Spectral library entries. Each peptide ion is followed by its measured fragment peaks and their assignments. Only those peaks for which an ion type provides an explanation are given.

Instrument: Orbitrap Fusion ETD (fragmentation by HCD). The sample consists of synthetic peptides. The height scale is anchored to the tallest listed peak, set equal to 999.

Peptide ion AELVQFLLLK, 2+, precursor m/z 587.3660
102.05	52	imm(E)
120.08	42	imm(F)
129.10	38	y1-H2O
130.09	34	y1-NH3
147.11	186	y1
173.09	535	a2
185.16	255	int LV-CO
201.09	999	b2
213.16	104	int LV
228.13	89	int VQ
260.20	132	y2
261.16	26	int FL
276.13	27	int QF
286.17	30	a3
314.17	672	b3
341.22	47	int LVQ
373.28	212	y3
374.24	50	int FLL
375.20	28	int VQF
381.25	35	y6^2+
385.24	51	a4
389.22	53	int QFL
413.24	36	b4
430.78	25	y7^2+
486.36	90	y4
488.28	51	int LVQF
502.30	107	int QFLL
633.43	396	y5
744.46	346	y6-NH3
761.49	970	y6
860.56	738	y7
973.65	749	y8
Estimated probability: 99%